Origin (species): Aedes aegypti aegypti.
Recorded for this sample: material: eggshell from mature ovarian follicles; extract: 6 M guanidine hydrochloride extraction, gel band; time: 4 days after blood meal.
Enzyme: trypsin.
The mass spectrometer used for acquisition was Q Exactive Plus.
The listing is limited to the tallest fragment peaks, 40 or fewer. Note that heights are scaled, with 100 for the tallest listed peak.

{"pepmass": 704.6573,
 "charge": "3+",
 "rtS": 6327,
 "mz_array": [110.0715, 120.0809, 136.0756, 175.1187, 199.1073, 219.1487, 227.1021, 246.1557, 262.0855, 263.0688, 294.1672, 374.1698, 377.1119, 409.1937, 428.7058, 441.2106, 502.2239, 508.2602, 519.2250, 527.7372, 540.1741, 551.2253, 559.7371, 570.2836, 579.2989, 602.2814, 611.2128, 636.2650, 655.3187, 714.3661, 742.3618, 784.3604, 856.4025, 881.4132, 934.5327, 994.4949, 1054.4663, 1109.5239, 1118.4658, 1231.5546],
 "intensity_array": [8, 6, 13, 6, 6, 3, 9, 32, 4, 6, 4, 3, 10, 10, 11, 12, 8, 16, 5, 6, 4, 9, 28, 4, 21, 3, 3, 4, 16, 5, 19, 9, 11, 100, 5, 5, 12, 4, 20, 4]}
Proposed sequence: RHDVAYNM(ox)DIPEFFDAR
Conf.: 99%
Runners-up: n/a
Modified residues: oxidation on M8
Calculated mass: 2110.9531 Da
Precursor error: -1.4 ppm
Intensity explained: 94%
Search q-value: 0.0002
Measured neutral mass: 2110.950 Da
Peak labels: 110.0715 immonium H, 120.0809 immonium F, 136.0756 immonium Y, 175.1187 y1, 199.1073 internal PE-CO, 227.1021 internal PE, 246.1557 y2, 262.0855 internal NM(ox), 263.0688 internal M(ox)D, 294.1672 b2, 374.1698 internal PEF, 377.1119 internal NM(ox)D, 409.1937 b3, 428.7058 b7^2, 441.2106 y7^2, 502.2239 b8^2, 508.2602 b4, 540.1741 internal YNM(ox)D, 551.2253 b9-NH3^2, 559.7371 b9^2, 579.2989 b5, 636.2650 internal PEFFD, 655.3187 y5, 714.3661 a6, 742.3618 b6, 784.3604 y6, 856.4025 b7, 881.4132 y7, 994.4949 y8, 1054.4663 b9-CH4SO, 1109.5239 y9, 1118.4658 b9, 1231.5546 b10